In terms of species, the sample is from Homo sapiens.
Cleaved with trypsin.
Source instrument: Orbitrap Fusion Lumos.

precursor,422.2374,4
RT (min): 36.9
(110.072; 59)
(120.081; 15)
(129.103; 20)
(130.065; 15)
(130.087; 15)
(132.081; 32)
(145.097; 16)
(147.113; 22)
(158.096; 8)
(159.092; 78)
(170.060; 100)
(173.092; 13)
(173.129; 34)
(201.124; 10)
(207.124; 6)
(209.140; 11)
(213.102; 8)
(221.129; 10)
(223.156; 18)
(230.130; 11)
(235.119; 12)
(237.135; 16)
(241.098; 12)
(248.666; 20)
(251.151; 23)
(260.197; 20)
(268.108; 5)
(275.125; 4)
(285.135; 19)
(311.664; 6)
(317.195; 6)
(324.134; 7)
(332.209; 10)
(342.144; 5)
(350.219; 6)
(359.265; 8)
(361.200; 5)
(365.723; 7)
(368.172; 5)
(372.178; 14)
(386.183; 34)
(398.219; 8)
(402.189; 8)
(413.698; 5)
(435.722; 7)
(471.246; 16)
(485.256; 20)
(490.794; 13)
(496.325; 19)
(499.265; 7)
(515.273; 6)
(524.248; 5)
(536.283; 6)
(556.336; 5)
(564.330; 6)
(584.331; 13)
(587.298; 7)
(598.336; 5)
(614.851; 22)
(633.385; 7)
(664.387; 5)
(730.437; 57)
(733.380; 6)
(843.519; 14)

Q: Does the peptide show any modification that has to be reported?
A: No, nothing to report.

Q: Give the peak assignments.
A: imm. H 110.072 | imm. F 120.081 | y1-H2O 129.103 | y1-NH3 130.087 | y1 147.113 | imm. W 159.092 | a2 230.130 | y4 2+ 248.666 | y2 260.197 | y5 2+ 317.195 | internal HVL 350.219 | y3 359.265 | y6 2+ 365.723 | internal TFH-H2O 368.172 | internal PHH 372.178 | internal TFH 386.183 | internal FHL 398.219 | internal PHHV 471.246 | y8 2+ 490.794 | y4 496.325 | internal TFHL 499.265 | y9 2+ 564.330 | internal PHHVL 584.331 | y10 2+ 614.851 | y5 633.385 | y11 2+ 664.387 | y6 730.437 | y7 843.519

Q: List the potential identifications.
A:
1. WATVTFHLPHHVLK (prob. 0.99)

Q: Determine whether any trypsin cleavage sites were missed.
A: None present.